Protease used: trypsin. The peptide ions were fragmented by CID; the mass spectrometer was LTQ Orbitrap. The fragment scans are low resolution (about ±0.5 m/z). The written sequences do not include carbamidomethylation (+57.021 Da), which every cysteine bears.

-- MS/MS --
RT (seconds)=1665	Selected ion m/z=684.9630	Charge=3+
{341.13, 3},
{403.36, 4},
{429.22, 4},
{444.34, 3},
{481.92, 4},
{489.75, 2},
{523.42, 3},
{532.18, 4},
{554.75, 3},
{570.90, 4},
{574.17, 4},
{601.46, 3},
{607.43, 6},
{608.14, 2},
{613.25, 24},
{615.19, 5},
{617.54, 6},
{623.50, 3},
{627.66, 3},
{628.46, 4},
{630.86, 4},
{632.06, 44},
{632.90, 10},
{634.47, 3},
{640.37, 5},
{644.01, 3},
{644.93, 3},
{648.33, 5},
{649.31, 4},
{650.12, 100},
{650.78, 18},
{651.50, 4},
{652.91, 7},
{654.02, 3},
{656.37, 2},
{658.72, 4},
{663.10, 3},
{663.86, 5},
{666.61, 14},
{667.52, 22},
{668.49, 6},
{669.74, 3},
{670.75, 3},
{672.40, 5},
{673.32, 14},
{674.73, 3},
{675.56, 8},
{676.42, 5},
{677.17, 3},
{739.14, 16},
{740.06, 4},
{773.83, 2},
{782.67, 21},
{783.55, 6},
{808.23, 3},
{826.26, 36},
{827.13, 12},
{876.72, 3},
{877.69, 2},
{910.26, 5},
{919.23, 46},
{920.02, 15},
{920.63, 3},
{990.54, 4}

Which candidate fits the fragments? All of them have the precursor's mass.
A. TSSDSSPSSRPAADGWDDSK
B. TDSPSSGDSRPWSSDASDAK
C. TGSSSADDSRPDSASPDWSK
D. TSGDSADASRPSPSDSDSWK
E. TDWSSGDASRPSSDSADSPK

The answer is E. Matches among the b and y ions: 4 for A, 8 for B, 7 for C, 6 for D and 13 for E.

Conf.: firm, 99%
Explained peaks: y18 3+ (613.25), b13 2+ (667.52), y15 2+ (739.14), y16 2+ (782.67), y17 2+ (826.26), y18 2+ (919.23), y10 (990.54)